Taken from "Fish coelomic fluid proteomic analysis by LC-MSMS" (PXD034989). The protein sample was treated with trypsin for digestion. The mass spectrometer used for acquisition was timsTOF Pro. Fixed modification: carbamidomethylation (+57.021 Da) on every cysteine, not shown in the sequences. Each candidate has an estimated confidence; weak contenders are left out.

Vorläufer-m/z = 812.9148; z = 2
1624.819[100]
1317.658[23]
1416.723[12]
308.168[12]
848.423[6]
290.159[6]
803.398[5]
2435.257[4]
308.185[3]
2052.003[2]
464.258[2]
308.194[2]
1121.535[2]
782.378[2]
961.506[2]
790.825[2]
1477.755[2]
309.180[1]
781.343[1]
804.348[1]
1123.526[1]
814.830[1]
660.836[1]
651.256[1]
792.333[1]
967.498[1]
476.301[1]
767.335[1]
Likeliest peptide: HAVPVCLPTADFAAR (confidence 90%)
PTMs: only the fixed ones | Chemical formula: C72H113N21O20S | Calculated mass: 1623.8191 Da | Error: -2.5 ppm | Bonds covered: 6 of 14 | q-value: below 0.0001 | Protein match: Coagulation factor VIIi (f7i, A0A8D0AW39) | Location: 304-318 | Measured neutral mass: 1623.815 Da | Order not fixed by the main ion series: H1-A2, P4-V5, P8-D11, F12-R15
Fragment assignments: b3-18 = 290.159, b3 = 308.168, y4 = 464.258, y8 = 848.423, y9 = 961.506, y10 = 1121.535, y12 = 1317.658, y13 = 1416.723, prec = 1624.819